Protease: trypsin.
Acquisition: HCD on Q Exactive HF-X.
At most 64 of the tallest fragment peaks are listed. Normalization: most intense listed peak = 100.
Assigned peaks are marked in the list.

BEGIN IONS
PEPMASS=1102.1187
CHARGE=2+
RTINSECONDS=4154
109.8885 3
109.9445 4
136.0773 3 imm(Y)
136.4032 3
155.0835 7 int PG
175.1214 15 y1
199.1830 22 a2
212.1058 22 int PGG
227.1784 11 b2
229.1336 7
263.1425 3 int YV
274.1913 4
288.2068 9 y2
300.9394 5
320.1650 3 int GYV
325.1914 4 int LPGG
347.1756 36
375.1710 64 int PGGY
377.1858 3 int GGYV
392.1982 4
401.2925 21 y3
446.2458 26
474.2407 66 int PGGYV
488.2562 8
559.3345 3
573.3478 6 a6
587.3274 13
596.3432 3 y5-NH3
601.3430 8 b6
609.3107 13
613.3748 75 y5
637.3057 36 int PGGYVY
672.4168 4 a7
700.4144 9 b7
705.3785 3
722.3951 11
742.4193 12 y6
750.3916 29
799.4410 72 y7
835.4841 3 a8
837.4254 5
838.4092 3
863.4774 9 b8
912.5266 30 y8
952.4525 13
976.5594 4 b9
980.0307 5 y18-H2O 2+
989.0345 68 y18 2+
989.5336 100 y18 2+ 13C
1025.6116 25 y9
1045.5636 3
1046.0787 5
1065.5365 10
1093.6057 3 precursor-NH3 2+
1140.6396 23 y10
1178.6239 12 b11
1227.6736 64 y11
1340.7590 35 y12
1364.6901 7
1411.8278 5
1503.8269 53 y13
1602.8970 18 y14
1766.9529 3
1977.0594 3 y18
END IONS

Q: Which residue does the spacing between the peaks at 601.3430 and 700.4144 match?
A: Gap 99.0714: valine (V), residue mass 99.0684.

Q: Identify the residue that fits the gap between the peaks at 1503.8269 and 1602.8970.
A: The match is valine (V): gap 99.0701, residue mass 99.0684.

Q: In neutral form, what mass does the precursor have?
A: Computed: 2202.223 Da. Method: (m/z − 1.00728) × 2.

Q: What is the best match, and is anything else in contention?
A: LLPGGYVYLSDLLGEPDILR
Estimated probability: 99%

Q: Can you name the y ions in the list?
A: y1, y2, y3, y5, y6, y7, y8, y9, y10, y11, y12, y13, y14 and y18.